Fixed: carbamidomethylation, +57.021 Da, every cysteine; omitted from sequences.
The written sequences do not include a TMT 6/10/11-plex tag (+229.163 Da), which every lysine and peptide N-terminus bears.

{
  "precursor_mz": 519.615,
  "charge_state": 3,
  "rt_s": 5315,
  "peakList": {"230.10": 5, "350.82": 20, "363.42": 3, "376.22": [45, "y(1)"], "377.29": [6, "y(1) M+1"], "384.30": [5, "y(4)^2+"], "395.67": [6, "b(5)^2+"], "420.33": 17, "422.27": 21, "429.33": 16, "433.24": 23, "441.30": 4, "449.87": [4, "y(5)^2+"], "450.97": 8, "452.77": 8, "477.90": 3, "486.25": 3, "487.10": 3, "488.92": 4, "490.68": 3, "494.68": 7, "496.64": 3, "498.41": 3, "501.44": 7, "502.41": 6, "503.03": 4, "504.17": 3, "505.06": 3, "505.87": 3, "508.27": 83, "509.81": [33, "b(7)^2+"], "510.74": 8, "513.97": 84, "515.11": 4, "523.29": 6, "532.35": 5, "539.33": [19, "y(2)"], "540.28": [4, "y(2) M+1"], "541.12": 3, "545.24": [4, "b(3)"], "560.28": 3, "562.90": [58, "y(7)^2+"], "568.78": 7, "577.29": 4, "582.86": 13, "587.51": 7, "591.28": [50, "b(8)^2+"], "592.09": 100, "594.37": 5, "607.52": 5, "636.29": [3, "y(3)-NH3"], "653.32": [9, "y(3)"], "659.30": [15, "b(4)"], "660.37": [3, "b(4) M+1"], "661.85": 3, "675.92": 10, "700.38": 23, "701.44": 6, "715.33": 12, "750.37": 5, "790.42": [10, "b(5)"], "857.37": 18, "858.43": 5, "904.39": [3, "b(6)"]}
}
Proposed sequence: MALNMNNYK
Posterior probability: 99%
Close rivals: nothing close
PTMs: only the fixed ones
Chemical formula: C62[13C]8H115N15[15N]2O18S2
Theoretical neutral mass: 1555.8257 Da
Matched intensity: 32%
Cleavages seen: 7 of 8
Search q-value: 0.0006
Source protein: Isoform 2 of Nebulette (NEBL, O76041-2)
Location: 37-45

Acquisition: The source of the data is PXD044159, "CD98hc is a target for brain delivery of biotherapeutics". Derived from Homo sapiens. Peptides were produced with trypsin as the protease. Spectra were recorded on Orbitrap Fusion using CID fragmentation. Fragment m/z values are accurate only to about 0.5.